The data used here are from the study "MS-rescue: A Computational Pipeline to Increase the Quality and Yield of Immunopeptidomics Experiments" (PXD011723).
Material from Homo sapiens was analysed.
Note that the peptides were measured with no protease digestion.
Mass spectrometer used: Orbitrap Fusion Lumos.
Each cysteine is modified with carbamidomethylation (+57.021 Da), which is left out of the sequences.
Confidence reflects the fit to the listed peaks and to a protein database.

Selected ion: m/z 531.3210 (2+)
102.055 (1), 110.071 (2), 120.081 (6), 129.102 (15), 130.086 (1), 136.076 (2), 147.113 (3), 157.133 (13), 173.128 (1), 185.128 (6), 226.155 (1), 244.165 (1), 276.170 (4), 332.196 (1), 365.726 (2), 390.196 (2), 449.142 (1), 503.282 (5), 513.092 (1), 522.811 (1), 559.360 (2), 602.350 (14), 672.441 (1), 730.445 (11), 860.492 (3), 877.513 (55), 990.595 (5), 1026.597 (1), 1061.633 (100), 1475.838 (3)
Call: AIFKVLNEK (0.99)
Mods: none
Matched intensity: 95%
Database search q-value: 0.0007
Protein match: Nucleolar protein 58 (NOP58, Q9Y2X3)
Location: 12-20
Precursor neutral mass: 1060.627 Da
Annotated peaks: 147.11 y1, 390.20 y3, 503.28 y4, 602.35 y5, 730.45 y6, 365.73 y6(2+), 877.51 y7, 990.60 y8, 185.13 b2, 332.20 b3, 559.36 b5, 672.44 b6, 129.10 y1-18, 130.09 y1-17, 860.49 y7-17, 157.13 a2, 522.81 precursor-17(2+), 1061.63 precursor, 276.17 int FK, 102.06 Imm-E, 120.08 Imm-F